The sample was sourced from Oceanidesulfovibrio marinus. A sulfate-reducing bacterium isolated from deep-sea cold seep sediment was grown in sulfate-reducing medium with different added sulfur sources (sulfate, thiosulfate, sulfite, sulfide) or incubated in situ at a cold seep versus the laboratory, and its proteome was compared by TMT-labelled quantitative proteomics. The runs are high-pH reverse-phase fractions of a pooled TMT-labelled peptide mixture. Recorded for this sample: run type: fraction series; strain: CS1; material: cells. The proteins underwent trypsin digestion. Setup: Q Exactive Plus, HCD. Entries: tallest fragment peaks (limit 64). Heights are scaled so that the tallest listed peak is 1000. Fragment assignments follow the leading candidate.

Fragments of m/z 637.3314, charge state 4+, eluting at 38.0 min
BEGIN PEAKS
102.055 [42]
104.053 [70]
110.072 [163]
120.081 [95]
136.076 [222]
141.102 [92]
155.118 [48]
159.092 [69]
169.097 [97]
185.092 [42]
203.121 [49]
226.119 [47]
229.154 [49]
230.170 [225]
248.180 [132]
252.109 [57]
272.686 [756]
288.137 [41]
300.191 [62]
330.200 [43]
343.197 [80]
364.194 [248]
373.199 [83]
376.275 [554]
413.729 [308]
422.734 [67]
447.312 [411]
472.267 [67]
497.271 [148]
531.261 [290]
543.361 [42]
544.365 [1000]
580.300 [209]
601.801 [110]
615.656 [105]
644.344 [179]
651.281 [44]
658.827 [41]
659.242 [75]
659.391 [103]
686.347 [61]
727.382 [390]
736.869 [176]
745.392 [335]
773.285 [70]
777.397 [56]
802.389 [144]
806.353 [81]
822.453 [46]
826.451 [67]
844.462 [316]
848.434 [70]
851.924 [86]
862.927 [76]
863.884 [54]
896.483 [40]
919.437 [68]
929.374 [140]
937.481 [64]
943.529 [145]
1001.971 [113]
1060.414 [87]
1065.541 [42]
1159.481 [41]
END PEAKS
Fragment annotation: 104.053 immonium M | 110.072 immonium H | 136.076 immonium Y | 141.102 int. PA-CO | 169.097 int. PA | 230.170 intact tag | 252.109 int. NH | 272.686 y3(2+) | 288.137 int. VMG | 300.191 int. TVV | 330.200 y4(2+) | 376.275 y1 | 447.312 y2 | 531.261 b3 | 544.365 y3 | 601.801 y8(2+) | 644.344 b4 | 658.827 y9(2+) | 659.391 y4 | 727.382 b5-H2O | 736.869 y11(2+) | 745.392 b5 | 802.389 y12(2+) | 822.453 y5 | 826.451 b6-H2O | 844.462 b6 | 851.924 y13(2+) | 862.927 b14(2+) | 937.481 y6 | 943.529 b7 | 1001.971 b16(2+) | 1065.541 y7
Rank 1: (+229.16)-DADITVVMGVNHQDYDPAK(+229.16), confident, 99%
Molecular formula: C105[13C]8H178N26[15N]2O36S
Theoretical neutral mass: 2545.2888 Da
Precursor error: +3.0 ppm
Share of listed intensity explained: 70%
Backbone bonds with an ion: 15 of 18
Organism: Oceanidesulfovibrio marinus
Observed mass: 2545.296 Da
Residues whose order the peaks leave open: D1-D3, G9-V10